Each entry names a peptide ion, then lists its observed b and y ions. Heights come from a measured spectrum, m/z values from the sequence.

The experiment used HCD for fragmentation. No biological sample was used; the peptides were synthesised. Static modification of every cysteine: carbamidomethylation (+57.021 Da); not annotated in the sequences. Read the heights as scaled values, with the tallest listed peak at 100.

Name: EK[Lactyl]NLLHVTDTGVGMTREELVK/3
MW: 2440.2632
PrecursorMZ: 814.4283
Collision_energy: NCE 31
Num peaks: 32
147.113 100 y1
246.181 31 y2
330.166 35 b2
359.265 3 y3
444.209 24 b3
488.308 2 y4
504.280 15 b8^2
531.784 5 y9^2
557.293 17 b4
561.793 1 b9^2
612.317 1 b10^2
660.353 21 y12^2
717.867 12 y13^2
768.390 15 y14^2
784.393 3 b14^2
807.436 9 b6
817.925 21 y15^2
874.499 4 y7
886.454 75 y16^2
906.504 3 b7
942.996 36 y17^2
977.489 2 b17^2
999.538 8 y18^2
1005.540 1 y8
1042.010 39 b18^2
1056.560 11 y19^2
1062.561 11 y9
1098.552 31 b19^2
1122.579 14 b9
1280.648 2 b11
1319.699 12 y12
1535.773 13 y14

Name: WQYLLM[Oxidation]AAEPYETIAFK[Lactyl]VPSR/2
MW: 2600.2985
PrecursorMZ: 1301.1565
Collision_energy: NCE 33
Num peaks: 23
175.119 12 y1
262.151 2 y2
315.145 73 b2
359.204 63 y3
458.272 25 y4
478.208 43 b3
591.293 12 b4
658.388 17 y5
704.377 4 b5
805.457 17 y6
851.412 3 b6
876.494 22 y7
922.449 9 b7
989.578 10 y8
993.486 2 b8
1090.625 17 y9
1219.668 6 y10
1382.731 5 y11
1479.784 100 y12
1608.827 28 y13
1679.864 19 y14
1750.901 18 y15
1897.936 4 y16

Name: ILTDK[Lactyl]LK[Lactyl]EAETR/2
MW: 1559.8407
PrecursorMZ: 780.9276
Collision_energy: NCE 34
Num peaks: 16
175.119 29 y1
227.175 38 b2
276.167 32 y2
328.223 4 b3
405.209 13 y3
443.250 7 b4
476.246 38 y4
559.806 7 y8^2
605.289 46 y5
643.366 5 b5
805.405 86 y6
918.489 78 y7
1118.605 44 y8
1233.632 49 y9
1334.680 100 y10
1447.764 11 y11